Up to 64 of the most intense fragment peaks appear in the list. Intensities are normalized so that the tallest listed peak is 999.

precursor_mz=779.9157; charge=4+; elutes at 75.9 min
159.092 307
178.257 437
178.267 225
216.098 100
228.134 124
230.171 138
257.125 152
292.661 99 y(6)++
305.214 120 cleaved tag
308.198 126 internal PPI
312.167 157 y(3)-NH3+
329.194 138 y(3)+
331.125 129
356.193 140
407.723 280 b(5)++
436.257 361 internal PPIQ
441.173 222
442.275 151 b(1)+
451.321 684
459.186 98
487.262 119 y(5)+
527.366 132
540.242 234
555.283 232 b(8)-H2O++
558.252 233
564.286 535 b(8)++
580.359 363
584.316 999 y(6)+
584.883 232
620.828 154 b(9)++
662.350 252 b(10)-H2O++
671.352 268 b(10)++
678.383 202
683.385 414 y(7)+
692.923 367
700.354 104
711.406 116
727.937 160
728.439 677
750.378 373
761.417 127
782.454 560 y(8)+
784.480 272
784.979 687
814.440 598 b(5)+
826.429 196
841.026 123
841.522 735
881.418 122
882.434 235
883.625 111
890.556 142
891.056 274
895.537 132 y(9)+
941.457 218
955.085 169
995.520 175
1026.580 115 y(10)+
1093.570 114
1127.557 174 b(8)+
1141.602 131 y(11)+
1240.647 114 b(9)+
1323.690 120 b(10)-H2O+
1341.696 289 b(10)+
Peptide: [+304.2071]-HGLSDPSEITPPIQAQDMIVVPSAPGR
How sure: 99%
Theoretical neutral mass: 3115.6297 Da
Explained intensity: 41%
Backbone bonds with an ion: 13 of 26
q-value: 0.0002
Taxon: Mus musculus

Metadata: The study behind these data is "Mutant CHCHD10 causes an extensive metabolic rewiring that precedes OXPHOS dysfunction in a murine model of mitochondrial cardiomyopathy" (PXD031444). Taxon: Mus musculus. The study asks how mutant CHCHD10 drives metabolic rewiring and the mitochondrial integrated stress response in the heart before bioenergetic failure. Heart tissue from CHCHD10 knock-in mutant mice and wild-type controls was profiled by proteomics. Sample conditions: material: heart. Proteolysis was carried out with trypsin. MS2 spectra: HCD, acquired on Orbitrap Fusion Lumos.